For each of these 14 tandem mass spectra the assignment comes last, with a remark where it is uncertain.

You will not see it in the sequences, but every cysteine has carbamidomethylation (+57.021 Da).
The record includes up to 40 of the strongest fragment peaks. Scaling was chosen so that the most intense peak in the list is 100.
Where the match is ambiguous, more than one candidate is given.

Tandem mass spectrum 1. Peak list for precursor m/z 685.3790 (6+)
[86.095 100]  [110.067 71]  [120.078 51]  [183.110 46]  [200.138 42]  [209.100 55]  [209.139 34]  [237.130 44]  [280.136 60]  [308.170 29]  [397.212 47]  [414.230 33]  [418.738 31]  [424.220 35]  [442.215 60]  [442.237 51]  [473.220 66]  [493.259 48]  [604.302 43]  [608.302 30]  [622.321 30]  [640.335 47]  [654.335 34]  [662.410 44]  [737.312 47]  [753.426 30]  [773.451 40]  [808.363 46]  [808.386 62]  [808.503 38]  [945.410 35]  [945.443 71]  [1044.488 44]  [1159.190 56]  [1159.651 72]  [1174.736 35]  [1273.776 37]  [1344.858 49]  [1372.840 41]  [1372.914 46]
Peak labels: 493.26 = y5, 608.30 = y6 +D, 808.36 = y8 +AE, 945.44 = y9 +H, 473.22 = y9++, 1044.49 = y10 +V, 442.24 = b4, 640.34 = b6 +PT, 753.43 = b7 +L, 424.22 = b4-H2O, 622.32 = b6-H2O, 200.14 = a2, 86.10 = imm L/I, 120.08 = imm F
Proposed peptide: QVDVPTLTGAFGILAAHVPTLQVLRPGLVVVHAEDGTTSK
Confidence: about even

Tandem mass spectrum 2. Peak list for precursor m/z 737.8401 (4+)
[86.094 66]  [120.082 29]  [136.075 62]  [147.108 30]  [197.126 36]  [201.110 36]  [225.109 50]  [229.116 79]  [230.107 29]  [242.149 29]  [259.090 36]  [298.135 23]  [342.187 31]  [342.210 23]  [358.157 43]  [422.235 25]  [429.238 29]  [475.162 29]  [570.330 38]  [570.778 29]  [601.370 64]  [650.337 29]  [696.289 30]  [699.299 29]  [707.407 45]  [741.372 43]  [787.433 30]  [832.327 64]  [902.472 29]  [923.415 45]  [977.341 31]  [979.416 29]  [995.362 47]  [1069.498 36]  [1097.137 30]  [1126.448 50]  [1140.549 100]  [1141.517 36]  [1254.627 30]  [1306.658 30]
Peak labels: 707.41 = y6, 1069.50 = y9 +SCD, 1140.55 = y10 +A, 570.78 = y10++, 741.37 = y13++ +DIL, 475.16 = b4, 832.33 = b7 +LED, 358.16 = int LED, 86.09 = imm L/I, 136.08 = imm Y
Proposed peptide: SEEELEDYMVEIDILASCDHPNIVK
Confidence: highly likely
Mods: only the fixed ones | Error: -5.2 ppm | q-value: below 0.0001

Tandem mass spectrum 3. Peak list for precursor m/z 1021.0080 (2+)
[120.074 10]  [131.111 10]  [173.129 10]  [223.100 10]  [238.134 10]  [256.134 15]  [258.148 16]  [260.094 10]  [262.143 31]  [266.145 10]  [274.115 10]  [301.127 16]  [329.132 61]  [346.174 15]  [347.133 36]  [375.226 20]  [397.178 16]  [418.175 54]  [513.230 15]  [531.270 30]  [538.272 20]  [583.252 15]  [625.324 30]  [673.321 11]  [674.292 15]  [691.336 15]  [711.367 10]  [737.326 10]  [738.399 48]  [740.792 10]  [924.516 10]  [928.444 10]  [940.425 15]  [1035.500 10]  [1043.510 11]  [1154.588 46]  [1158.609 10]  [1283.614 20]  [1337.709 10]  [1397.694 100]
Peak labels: 262.14 = y2 +DK, 375.23 = y3 +L, 625.32 = y5 +SY, 738.40 = y6 +L, 924.52 = y8 +SV, 1154.59 = y10 +TE, 1283.61 = y11 +E, 1397.69 = y12 +N, 347.13 = b3 +CSV, 418.18 = b4 +A, 531.27 = b5 +L, 329.13 = b3-H2O, 258.15 = int SVA
Proposed peptide: CSVALLNETESVLSYLDK
Confidence: almost certain
Mods: only the fixed ones | Error: -3.5 ppm | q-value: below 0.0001

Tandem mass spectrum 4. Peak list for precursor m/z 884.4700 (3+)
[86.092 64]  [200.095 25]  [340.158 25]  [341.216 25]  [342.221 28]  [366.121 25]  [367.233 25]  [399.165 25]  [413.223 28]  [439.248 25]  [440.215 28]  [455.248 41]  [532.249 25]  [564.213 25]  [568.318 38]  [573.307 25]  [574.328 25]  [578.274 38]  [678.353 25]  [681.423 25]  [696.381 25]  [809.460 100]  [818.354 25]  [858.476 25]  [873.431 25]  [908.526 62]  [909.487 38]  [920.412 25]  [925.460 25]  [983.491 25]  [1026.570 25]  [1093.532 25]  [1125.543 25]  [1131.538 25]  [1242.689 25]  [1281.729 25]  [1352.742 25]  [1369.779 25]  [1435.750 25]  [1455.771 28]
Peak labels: 908.53 = y8, 1281.73 = y11 +PLY, 341.22 = b3 +NII, 681.42 = b6 +NLL, 678.35 = y6-H2O, 1435.75 = y13-H2O
Proposed peptide: NIINLLGACTQDGPLYVIVEYASK
Confidence: about even

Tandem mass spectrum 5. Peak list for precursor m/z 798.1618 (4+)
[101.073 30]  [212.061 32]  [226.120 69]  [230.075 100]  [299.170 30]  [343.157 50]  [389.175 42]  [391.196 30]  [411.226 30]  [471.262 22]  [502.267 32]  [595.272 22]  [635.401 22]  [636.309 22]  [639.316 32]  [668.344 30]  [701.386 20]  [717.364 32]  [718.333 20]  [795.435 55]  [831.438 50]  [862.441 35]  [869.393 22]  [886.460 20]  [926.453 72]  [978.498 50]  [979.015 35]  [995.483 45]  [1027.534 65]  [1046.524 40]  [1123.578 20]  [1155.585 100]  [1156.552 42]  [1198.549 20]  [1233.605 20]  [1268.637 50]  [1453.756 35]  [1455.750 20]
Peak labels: 635.40 = y5, 795.44 = y6 +C, 926.45 = y7 +M, 1027.53 = y8 +T, 1155.59 = y9 +Q, 1268.64 = y10 +I, 1453.76 = y12 +NA, 1123.58 = y18++, 230.08 = b2 +DN, 343.16 = b3 +I, 831.44 = b7, 226.12 = int QP, 502.27 = int LYQP
Proposed peptide: DNIIDLFLYQPQYLNAIQTMCPHILR
Confidence: highly likely
Mods: only the fixed ones | Error: +0.9 ppm | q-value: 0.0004

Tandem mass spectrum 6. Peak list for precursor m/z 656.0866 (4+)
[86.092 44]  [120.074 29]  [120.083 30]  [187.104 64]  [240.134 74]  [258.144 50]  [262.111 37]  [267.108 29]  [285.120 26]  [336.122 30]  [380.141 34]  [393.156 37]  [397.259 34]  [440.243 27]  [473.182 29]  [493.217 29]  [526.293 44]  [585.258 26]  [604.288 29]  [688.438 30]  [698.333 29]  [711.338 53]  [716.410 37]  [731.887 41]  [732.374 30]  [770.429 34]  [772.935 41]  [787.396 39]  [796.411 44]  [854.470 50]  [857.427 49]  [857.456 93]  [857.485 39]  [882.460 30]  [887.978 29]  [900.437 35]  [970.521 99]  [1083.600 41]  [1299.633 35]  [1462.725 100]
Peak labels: 397.26 = y3 +HLK, 526.29 = y4 +E, 770.43 = y6 +LM, 857.46 = y7 +S, 970.52 = y8 +I, 731.89 = y12++, 887.98 = y15++ +ALQ, 258.14 = b3 +ASV, 787.40 = y13-NH3++, 240.13 = b3-H2O, 440.24 = b5-H2O, 900.44 = b11-H2O
Proposed peptide: ASVVTASSGSALQYDTLISLMEHLK
Confidence: highly likely
Mods: none | Error: -9.3 ppm | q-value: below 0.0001

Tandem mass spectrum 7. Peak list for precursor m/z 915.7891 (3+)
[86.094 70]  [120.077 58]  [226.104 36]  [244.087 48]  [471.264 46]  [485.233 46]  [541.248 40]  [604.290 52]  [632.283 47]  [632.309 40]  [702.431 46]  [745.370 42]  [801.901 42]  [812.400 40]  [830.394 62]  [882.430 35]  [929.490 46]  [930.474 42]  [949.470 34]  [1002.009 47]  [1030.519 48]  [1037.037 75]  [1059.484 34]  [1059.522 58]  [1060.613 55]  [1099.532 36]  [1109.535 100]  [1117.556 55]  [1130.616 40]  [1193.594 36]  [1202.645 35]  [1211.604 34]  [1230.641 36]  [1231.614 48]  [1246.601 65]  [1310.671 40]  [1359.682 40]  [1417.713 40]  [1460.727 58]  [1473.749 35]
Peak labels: 1059.52 = y8, 1231.61 = y10 +TA, 882.43 = b11, 1211.60 = b14 +SLE, 1310.67 = b15 +V, 1193.59 = b14-H2O, 86.09 = imm L/I
Proposed peptide: LGFGGPAGPGASLEVFGTAYCTALYLR
Confidence: about even

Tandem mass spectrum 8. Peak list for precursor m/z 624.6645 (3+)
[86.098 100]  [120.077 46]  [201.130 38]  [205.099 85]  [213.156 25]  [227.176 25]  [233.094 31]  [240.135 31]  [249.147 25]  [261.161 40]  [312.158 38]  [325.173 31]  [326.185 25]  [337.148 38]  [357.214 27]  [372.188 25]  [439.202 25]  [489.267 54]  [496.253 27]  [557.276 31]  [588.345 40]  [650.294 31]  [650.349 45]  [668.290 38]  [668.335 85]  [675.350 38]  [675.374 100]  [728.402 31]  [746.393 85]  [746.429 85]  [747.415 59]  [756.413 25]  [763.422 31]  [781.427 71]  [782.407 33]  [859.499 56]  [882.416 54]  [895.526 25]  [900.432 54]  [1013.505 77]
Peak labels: 489.27 = y4, 588.35 = y5 +V, 675.37 = y6 +S, 746.39 = y7 +A, 859.50 = y8 +I, 233.09 = b2 +TM, 557.28 = b5 +PNI, 1013.51 = b9, 372.19 = y3-H2O, 728.40 = y7-H2O, 763.42 = y14-NH3++, 882.42 = b8-H2O, 205.10 = a2, 227.18 = int IL, 357.21 = int ASVV, 86.10 = imm L/I
Proposed peptide: TMPNILDDIIASVVENK
Confidence: highly likely
Mods: none | Error: +0.3 ppm | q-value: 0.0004

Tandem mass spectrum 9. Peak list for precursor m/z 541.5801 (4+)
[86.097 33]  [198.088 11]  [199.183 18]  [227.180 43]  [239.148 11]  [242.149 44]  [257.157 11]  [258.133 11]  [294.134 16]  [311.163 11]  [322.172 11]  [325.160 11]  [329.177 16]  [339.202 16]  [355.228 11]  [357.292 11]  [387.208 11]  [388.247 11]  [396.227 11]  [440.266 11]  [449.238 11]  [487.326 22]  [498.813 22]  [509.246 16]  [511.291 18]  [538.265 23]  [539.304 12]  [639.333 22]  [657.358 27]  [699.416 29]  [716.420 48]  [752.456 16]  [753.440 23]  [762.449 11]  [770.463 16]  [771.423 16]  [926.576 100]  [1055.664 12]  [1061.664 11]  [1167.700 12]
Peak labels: 487.33 = y4, 716.42 = y6 +QT, 926.58 = y8 +PL, 1167.70 = y10 +LQ, 242.15 = b2 +QI, 329.18 = b3 +S, 657.36 = b6 +QSI, 699.42 = y6-NH3, 339.20 = int LQP, 86.10 = imm L/I
Proposed peptide: QISQSILLLLQPLQTVIQK
Confidence: highly likely
Mods: none | Error: -5.8 ppm | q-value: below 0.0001

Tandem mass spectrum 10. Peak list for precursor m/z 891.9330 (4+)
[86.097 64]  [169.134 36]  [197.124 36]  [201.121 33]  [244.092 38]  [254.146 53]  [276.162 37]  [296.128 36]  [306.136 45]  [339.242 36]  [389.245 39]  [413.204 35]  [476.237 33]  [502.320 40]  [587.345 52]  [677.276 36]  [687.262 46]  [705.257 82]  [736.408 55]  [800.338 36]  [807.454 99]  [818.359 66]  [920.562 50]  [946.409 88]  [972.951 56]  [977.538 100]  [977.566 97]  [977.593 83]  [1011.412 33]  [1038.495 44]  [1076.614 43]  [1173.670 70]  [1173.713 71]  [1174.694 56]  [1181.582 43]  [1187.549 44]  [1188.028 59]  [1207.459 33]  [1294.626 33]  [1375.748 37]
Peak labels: 389.25 = y3 +LEK, 502.32 = y4 +I, 807.45 = y7 +AAY, 920.56 = y8 +L, 977.57 = y9 +G, 1076.61 = y10 +V, 1173.67 = y11 +P, 587.35 = y11++, 1375.75 = y13 +DS, 705.26 = b6, 818.36 = b7 +I, 946.41 = b8 +Q, 1038.50 = b19++, 736.41 = y14-H2O++, 687.26 = b6-H2O, 800.34 = b7-H2O, 972.95 = b18-H2O++, 1188.03 = b22-NH3++, 413.20 = int PDTV, 86.10 = imm L/I
Proposed peptide: ESGYMHIQCTKPDTVGSALNDSPVGLAAYILEK
Confidence: highly likely
Mods: only the fixed ones | Error: -6.9 ppm | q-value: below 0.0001

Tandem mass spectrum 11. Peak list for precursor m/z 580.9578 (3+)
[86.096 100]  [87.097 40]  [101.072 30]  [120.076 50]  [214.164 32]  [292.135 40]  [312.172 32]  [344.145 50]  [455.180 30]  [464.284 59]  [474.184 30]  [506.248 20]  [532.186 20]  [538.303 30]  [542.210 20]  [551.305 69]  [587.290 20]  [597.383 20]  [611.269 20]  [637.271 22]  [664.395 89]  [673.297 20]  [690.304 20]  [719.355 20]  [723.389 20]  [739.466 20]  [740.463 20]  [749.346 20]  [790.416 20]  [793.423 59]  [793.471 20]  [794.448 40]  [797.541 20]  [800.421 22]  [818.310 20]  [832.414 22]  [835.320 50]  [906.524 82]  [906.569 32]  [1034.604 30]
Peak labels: 464.28 = y4, 551.31 = y5 +S, 664.40 = y6 +I, 906.52 = y8 +LE, 1034.60 = y9 +Q, 344.15 = b3 +DDL, 455.18 = b4-H2O, 542.21 = b5-H2O, 818.31 = b7-NH3, 86.10 = imm L/I
Proposed peptide: DDLESFQLEISGFLK
Confidence: highly likely
Mods: none | Error: -5.9 ppm | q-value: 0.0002

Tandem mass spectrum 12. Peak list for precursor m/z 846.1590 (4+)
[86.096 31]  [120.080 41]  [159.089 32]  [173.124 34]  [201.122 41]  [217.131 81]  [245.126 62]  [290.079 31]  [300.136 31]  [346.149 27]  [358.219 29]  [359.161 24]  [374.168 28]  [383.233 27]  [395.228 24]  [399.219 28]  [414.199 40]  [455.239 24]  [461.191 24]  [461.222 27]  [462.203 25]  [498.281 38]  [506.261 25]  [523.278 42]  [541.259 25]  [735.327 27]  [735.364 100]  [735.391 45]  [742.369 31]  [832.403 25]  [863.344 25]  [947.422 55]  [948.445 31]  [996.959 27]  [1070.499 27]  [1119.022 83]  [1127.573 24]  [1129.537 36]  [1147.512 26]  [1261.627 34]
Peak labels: 395.23 = y3 +TFK, 735.36 = y6 +PDQ, 996.96 = y17++, 1070.50 = y18++ +F, 1119.02 = y19++ +P, 201.12 = b2 +SL, 506.26 = y4-NH3, 383.23 = b4-H2O, 742.37 = b7-NH3, 1127.57 = b10-H2O, 374.17 = int PFE, 86.10 = imm L/I, 120.08 = imm F
Proposed peptide: SLSLNPFLWSPFESLCEIGEKPDPDQTFK
Confidence: highly likely
Mods: only the fixed ones | Error: -6.1 ppm | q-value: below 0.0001

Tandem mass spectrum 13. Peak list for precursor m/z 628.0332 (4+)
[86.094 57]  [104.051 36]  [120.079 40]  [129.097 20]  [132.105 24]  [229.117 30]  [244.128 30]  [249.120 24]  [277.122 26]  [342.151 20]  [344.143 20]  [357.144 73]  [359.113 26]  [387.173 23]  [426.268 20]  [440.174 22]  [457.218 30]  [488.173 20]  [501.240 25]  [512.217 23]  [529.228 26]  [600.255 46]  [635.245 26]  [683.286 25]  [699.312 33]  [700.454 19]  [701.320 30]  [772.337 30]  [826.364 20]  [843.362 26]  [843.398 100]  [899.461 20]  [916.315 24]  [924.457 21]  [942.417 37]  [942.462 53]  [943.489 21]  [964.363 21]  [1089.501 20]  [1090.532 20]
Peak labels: 132.11 = y1 +I, 244.13 = b2 +DK, 600.26 = b6, 701.32 = b7 +T, 772.34 = b8 +A, 843.40 = b9 +A, 942.46 = b10 +V, 1089.50 = b11 +F, 342.15 = b7-H2O++, 826.36 = b9-NH3, 924.46 = b10-H2O, 229.12 = int DL, 357.14 = int PSGD, 529.23 = int PSGDTA, 86.09 = imm L/I, 104.05 = imm M, 120.08 = imm F
Proposed peptide: DKPSGDTAAVFEEGGDVDDLLDMI
Confidence: highly likely
Mods: none | Error: -7.0 ppm | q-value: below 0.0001

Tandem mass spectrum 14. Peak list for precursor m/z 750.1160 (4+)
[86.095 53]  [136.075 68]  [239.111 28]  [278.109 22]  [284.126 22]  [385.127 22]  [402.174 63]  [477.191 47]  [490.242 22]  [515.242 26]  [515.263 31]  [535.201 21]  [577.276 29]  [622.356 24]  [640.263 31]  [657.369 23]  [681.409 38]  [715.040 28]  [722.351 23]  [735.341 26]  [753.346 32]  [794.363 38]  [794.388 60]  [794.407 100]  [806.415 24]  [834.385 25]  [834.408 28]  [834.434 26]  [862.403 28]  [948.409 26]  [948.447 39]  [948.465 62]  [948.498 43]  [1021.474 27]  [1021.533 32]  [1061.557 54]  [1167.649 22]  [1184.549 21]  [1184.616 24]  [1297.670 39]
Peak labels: 622.36 = y5, 794.41 = y7 +GD, 1021.53 = y9 +NL, 1184.62 = y10 +Y, 1297.67 = y11 +L, 239.11 = b2 +TH, 402.17 = b3 +Y, 515.26 = b4 +I, 834.41 = b7 +VGY, 948.47 = b8 +N, 1061.56 = b9 +L, 722.35 = y12-NH3++, 806.42 = a7, 640.26 = int PSYEY, 753.35 = int PSYEYL, 86.10 = imm L/I, 136.08 = imm Y
Proposed peptide: THYIVGYNLPSYEYLYNLGDQYALK
Confidence: highly likely
Mods: none | Error: -8.2 ppm | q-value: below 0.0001

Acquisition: Organism: Homo sapiens. Shotgun proteome profiling of a human induced pluripotent stem cell line using a long monolithic silica C18 column without prefractionation. Replicate injections were measured to build a protein database; no experimental comparison is designed. Cleaved with trypsin. Source instrument: TripleTOF 5600.